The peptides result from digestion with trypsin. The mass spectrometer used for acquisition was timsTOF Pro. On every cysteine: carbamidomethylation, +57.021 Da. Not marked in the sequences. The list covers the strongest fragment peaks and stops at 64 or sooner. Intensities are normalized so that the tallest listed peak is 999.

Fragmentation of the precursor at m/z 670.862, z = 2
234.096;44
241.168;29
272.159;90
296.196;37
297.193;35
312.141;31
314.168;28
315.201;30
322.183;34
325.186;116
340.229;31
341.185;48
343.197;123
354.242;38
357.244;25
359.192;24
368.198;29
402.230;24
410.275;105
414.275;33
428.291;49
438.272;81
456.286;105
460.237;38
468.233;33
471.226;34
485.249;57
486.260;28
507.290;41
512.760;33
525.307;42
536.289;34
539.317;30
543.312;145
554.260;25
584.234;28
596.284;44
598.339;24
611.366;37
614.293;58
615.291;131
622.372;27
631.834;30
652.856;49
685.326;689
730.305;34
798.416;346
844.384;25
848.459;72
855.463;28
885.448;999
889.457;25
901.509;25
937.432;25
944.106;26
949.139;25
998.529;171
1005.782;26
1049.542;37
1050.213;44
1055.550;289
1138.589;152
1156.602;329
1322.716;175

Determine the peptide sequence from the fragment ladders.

Taking the precursor at m/z 670.862 with its charge of 2+, we get a neutral mass of 1339.709 Da.

Series: y; read from: C-terminus; start: water plus a proton (19.018):
y2 322.183: +303.165 = a gap (could be F + R, in either order)
y3 485.249: +163.066 = Y
y4 614.293: +129.044 = E
y5 685.326: +71.033 = A
y6 798.416: +113.090 = L/I
y7 885.448: +87.032 = S
y8 998.529: +113.081 = L/I
y9 1055.550: +57.021 = G
y10 1156.602: +101.052 = T
Spacing between the final y ion and MH+: 184.11 = a gap (could be A + L/I, in either order)

The b series goes from the N-terminus, and its starting value is a proton (1.007):
b 343.197: +342.190 = a gap (could be R + W, in either order)
b 456.286: +113.089 = L/I
b 543.312: +87.026 = S

These steps get as far as [gap 184.11]TGLSLAEY[gap 303.165], leaving the gaps open. L = Leu or Ile.

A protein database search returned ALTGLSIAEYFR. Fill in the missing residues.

184.11 = AL (calculated 184.121)
303.165 = FR (calculated 303.170)
The peptide's calculated mass is 1339.714 Da.

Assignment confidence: 0.99
Assigned peaks: y2 = 322.18, y3 = 485.25, y4 = 614.29, y5 = 685.33, y6 = 798.42, y7 = 885.45, y8 = 998.53, y9 = 1055.55, y10 = 1156.60, b4 = 343.20, b5 = 456.29, b6 = 543.31, y4-H2O = 596.28, y10-H2O = 1138.59, b4-H2O = 325.19, b5-H2O = 438.27, b6-H2O = 525.31, a4 = 315.20, internal LTG = 272.16, internal IAE = 314.17, internal TGLS = 359.19